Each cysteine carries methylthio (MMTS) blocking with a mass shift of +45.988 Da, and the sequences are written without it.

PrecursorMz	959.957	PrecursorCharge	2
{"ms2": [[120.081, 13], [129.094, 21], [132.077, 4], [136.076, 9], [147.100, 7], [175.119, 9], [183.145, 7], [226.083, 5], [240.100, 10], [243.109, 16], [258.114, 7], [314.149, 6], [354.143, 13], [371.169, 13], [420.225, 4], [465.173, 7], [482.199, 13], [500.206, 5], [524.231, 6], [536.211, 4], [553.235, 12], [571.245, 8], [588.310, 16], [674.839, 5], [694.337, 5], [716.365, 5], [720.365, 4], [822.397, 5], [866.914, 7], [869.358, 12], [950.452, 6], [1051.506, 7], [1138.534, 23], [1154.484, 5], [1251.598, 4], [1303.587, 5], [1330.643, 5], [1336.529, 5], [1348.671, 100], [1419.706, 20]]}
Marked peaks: y1 = 175.119, y4 = 524.231, y6 = 694.337, y7 = 822.397, y8 = 950.452, y9 = 1051.506, y10 = 1138.534, y12 = 1348.671, y12²⁺ = 674.839, y13 = 1419.706, b4 = 500.206, b5 = 571.245, b2-H2O = 240.100, b3-H2O = 354.143, b4-H2O = 482.199, b5-H2O = 553.235, internal QN = 243.109, internal QNQ = 371.169
Call: EQNQAPISTQQGLSLCR (0.99)
Share of listed intensity explained: 63%; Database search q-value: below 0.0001

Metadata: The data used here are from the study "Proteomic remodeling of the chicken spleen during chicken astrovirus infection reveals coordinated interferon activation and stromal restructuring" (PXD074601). Taxonomy: Gallus gallus. Experimental condition: strain: specific-pathogen-free White Leghorn; material: spleen; time: 4 days post-infection. The digesting enzyme was trypsin. Mass spectrometer: Q Exactive.